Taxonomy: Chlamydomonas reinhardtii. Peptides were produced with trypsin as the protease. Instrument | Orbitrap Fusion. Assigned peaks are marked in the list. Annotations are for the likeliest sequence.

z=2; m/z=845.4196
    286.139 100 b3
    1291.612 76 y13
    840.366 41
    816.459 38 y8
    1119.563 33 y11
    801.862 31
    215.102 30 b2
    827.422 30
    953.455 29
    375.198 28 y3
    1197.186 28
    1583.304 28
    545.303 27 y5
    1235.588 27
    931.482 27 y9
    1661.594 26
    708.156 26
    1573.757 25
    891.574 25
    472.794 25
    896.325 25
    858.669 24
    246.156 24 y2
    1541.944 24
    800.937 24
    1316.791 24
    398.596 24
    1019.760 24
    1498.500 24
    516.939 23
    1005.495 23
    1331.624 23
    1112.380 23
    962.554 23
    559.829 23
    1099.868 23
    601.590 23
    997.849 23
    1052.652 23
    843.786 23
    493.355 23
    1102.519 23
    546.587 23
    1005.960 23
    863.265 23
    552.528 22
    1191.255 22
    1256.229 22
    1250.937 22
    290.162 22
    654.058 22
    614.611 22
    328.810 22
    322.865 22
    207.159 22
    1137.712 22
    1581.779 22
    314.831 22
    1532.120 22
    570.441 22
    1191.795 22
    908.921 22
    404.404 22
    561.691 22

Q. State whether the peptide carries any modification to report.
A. No, there is none to report.

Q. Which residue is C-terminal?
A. Arginine, symbol R.

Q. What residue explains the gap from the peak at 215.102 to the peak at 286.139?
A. It works out to 71.037, which fits alanine (A) (residue mass 71.037).

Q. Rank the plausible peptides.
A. VDALGDTSDATVGIEAR
Conf.: near certain
Alternatives: none

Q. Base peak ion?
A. The m/z 286.139 peak is b3, meaning the first 3 residues (VDA), charge 1+.

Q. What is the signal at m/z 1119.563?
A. m/z 1119.563 is identified as y11, representing the last 11 residues (TSDATVGIEAR), charge 1+.